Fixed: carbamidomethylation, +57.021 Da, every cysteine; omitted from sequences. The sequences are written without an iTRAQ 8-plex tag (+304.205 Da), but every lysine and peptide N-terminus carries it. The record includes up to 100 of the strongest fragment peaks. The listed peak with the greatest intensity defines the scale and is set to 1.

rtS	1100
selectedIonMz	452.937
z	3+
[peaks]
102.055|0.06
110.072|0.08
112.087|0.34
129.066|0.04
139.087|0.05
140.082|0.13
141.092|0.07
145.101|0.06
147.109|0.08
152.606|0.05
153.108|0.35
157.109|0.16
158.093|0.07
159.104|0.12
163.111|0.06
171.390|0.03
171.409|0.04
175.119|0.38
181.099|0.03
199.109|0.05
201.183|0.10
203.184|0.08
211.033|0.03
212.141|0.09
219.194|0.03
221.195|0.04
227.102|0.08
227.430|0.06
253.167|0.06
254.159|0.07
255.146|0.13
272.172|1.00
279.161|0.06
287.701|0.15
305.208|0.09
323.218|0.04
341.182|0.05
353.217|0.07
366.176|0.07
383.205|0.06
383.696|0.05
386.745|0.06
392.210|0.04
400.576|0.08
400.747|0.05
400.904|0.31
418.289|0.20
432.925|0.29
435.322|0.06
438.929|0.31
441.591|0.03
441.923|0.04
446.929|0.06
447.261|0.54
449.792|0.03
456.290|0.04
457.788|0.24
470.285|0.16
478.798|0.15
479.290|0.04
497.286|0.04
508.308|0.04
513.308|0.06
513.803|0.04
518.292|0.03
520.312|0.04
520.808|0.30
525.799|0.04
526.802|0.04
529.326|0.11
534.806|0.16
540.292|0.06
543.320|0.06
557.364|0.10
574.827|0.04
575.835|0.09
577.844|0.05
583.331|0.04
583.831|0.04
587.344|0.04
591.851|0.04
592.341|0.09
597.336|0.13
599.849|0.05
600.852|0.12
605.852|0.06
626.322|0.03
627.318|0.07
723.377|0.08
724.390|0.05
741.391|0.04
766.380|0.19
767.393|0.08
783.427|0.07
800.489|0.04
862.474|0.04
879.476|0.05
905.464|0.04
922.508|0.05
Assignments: y(2) (272.17) | prec-NH3³⁺ (447.26) | y(1) (175.12) | imm R-NH3 (112.09) | b(1) (418.29) | y(6)-NH3 (766.38) | b(5)-NH3²⁺ (470.29) | b(6)-NH3²⁺ (534.81) | y(1)-H2O (157.11) | b(5)²⁺ (478.80) | b(2)²⁺ (287.70) | y(2)-NH3 (255.15) | b(2)-NH3 (557.36) | y(2)-H2O (254.16) | y(1)-NH3 (158.09) | y(3)-H2O (383.21) | b(6)²⁺ (543.32) | y(4)-NH3 (540.29) | prec-H2O³⁺ (446.93) | imm E (102.06) | y(4)²⁺ (279.16) | y(6)-NH3²⁺ (383.70) | b(4)²⁺ (400.75) | b(4) (800.49) | b(7)²⁺ (591.85) | y(6)²⁺ (392.21) | b(7)-NH3²⁺+i (583.83) | b(7)-NH3²⁺ (583.33)
Likeliest peptide: LRPEREPR, probability 0.98
Modifications: only the fixed ones | Monoisotopic mass: 1355.7940 Da | Matched intensity: 44% | Bonds covered: 6 of 7 | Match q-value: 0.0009 | Measured neutral mass: 1355.789 Da | Residues the ladder does not order: P3-E4

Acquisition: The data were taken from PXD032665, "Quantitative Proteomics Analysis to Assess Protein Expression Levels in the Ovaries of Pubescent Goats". Organism(s): Capra hircus. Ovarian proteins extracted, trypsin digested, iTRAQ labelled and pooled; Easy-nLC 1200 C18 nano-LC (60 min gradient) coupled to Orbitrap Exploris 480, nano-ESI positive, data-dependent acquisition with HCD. Recorded for this sample: strain: Anhui white goat; material: ovary; itraq mix: prepubertal and pubertal ovaries. Proteolytic enzyme: trypsin.